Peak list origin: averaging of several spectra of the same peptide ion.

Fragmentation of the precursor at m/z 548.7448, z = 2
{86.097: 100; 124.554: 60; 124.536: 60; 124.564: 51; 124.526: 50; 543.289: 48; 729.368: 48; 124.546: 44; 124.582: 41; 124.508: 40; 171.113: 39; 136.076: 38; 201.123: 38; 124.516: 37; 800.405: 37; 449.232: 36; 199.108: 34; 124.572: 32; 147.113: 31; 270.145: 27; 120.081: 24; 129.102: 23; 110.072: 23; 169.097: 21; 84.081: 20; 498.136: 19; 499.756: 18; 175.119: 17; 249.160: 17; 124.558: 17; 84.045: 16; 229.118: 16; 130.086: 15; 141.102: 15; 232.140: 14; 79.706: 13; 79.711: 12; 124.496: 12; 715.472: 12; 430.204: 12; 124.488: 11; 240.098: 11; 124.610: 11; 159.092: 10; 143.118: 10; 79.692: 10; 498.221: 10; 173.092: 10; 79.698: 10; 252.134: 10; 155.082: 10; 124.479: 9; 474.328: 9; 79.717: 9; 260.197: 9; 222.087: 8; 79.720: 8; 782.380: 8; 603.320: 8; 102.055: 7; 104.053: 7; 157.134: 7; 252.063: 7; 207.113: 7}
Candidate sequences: {"TPAWLS[+79.9663]EGR": "99%"}
Elemental formula: C45H70N13O17P
Cleavages seen: 5 of 8
Protein match: Anaerobic glycerol-3-phosphate dehydrogenase subunit A (glpA, P0A9C0)
Stretches of unproven order: W4-E7
Fragment matches: 86.097 = immonium L/I, 543.289 = y_5-H3PO4, 729.368 = y_6-H3PO4, 171.113 = a_2, 800.405 = y_7-H3PO4, 449.232 = y_8-H3PO4(2+), 199.108 = b_2, 270.145 = b_3, 499.756 = prec-H3PO4(2+), 175.119 = y_1, 84.045 = immonium E-H2O, 232.140 = y_2, 430.204 = y_4-H3PO4, 159.092 = immonium W, 498.221 = y_8(2+), 252.134 = b_3-H2O, 102.055 = immonium E

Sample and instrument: Organism(s): Escherichia coli. Fragmentation mode: HCD.